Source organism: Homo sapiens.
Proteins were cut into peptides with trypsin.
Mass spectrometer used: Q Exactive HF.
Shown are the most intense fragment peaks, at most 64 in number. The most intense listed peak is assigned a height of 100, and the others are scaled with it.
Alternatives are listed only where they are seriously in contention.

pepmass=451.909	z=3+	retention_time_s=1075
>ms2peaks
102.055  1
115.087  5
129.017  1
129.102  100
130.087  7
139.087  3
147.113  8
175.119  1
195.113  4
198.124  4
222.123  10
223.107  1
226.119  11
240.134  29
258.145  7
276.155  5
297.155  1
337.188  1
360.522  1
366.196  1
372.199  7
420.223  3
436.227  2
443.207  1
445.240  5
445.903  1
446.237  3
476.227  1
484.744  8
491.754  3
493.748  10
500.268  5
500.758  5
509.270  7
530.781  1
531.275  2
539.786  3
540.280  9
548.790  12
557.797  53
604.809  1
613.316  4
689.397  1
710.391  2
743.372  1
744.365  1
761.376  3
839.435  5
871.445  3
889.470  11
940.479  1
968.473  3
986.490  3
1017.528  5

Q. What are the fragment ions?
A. 147.11 is y(1) +K | 276.16 is y(2) +E | 689.40 is y(5) +RKE | 889.47 is y(7) +AE | 445.24 is y(7)^2 | 1017.53 is y(8) +Q | 509.27 is y(8)^2 | 557.80 is y(9)^2 +P | 372.20 is y(9)^3 | 240.13 is b(2) +(pyro)-QK | 337.19 is b(3) +P | 539.79 is b(9)^2 | 129.10 is y(1)-H2O | 130.09 is y(1)-NH3 | 258.15 is y(2)-H2O | 500.27 is y(8)-H2O^2 | 500.76 is y(8)-NH3^2 | 548.79 is y(9)-H2O^2 | 222.12 is b(2)-H2O | 223.11 is b(2)-NH3 | 530.78 is b(9)-H2O^2 | 531.28 is b(9)-NH3^2 | 445.90 is parent-H2O^3 | 446.24 is parent-NH3^3 | 198.12 is internal PQ-CO | 226.12 is internal PQ | 297.16 is internal PQA | 710.39 is internal PQAERK | 102.06 is E immonium

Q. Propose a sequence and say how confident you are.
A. (pyro)-QKPQAERKEEK
Est. probability: 99%